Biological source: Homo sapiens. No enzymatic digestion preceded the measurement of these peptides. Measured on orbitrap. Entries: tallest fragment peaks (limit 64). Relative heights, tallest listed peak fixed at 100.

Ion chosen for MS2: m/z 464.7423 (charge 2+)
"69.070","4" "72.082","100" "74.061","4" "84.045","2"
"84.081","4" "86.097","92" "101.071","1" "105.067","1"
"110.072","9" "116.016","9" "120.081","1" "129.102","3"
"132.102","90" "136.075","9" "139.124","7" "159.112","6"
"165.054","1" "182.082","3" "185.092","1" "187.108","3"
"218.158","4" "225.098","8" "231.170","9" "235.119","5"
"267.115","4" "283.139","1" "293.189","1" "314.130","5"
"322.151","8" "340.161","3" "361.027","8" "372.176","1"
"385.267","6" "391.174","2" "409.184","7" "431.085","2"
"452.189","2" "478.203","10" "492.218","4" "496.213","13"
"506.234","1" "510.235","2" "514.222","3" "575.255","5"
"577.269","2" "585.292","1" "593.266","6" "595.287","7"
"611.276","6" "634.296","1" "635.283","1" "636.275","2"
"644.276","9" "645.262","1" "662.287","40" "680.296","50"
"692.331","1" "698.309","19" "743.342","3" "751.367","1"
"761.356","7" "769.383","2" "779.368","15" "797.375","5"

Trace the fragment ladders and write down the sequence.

The precursor sits at m/z 464.7423 with charge 2+, so the neutral mass is 927.470 Da.

b ladder, starting at 1.007 for a proton, read from the N-terminus:
b2 185.092: +184.085 = maybe P + S; order not shown
b3 322.151: +137.059 = H
b4 409.184: +87.033 = S
b5 510.235: +101.051 = T
b6 611.276: +101.041 = T
b7 698.309: +87.033 = S
b8 797.375: +99.066 = V
From: last b ion; to: whole peptide (MH+ - H2O); difference: 113.09 = L/I

Reading, N- to C-terminus: [184.085 Da]HSTTSVL (unresolved stretches are given as masses). Mass does not tell L from I, so L stands for either.

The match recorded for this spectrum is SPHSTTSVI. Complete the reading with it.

SP accounts for the 184.085 gap (calc. 184.085).
Whole peptide: calculated 927.466 Da, measured 927.470.

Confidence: 0.99
Matched peaks: [(72.08, "imm. V"), (86.10, "imm. L/I"), (132.10, "y1"), (680.30, "b7-H2O"), (698.31, "b7"), (779.37, "b8-H2O"), (231.17, "y2"), (110.07, "imm. H"), (322.15, "b3"), (225.10, "HS internal"), (409.18, "b4"), (593.27, "b6-H2O"), (611.28, "b6"), (159.11, "SV-CO internal"), (235.12, "PH internal"), (797.38, "b8"), (74.06, "imm. T"), (492.22, "b5-H2O"), (187.11, "SV internal"), (510.24, "b5"), (769.38, "a8"), (391.17, "b4-H2O"), (185.09, "b2")]